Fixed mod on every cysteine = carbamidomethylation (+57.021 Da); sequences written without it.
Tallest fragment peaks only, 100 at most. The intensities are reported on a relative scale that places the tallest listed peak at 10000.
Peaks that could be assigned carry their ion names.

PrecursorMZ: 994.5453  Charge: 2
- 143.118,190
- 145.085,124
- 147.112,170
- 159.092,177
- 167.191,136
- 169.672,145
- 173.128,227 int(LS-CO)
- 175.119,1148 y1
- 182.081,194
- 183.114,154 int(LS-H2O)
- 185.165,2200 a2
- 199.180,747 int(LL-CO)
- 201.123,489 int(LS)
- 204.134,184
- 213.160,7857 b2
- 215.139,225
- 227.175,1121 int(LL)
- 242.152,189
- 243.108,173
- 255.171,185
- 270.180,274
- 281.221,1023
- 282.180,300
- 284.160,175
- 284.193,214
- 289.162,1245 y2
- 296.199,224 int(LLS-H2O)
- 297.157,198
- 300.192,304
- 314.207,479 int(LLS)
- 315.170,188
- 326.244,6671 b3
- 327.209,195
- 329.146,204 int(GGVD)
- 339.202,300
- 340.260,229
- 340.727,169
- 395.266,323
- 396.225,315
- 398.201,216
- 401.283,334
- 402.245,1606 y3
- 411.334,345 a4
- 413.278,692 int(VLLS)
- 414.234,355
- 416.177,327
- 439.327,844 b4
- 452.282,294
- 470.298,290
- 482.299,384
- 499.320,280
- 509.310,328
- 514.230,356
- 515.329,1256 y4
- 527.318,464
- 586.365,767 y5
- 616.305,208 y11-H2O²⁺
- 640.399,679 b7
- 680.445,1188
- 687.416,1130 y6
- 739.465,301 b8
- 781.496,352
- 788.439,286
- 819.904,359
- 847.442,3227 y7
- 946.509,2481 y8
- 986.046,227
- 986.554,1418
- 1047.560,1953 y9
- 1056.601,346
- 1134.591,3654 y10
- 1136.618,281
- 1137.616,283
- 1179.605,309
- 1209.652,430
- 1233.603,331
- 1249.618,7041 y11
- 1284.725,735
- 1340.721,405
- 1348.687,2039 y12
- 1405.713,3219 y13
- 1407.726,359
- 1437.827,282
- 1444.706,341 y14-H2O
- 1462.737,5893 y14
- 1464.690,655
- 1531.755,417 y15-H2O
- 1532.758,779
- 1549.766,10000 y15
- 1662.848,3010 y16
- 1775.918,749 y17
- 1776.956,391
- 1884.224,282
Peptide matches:
- LVLLSGGVDSTVCTALLNR - 99%
Modifications: only the fixed ones
Formula: C85H150N24O28S
Mass error: -0.6 ppm
Explained intensity: 79%
Bonds covered: 17 of 18

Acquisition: Sample from Homo sapiens. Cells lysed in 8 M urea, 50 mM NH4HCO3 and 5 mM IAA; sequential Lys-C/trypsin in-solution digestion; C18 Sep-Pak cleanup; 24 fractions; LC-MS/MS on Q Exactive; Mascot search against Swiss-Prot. Sample details: run type: fraction series; strain: Hep3B; material: cells; health: hepatocellular carcinoma; method: Q Exactive, data-dependent LC-MS/MS; fraction: fraction 18. Fragmented by HCD.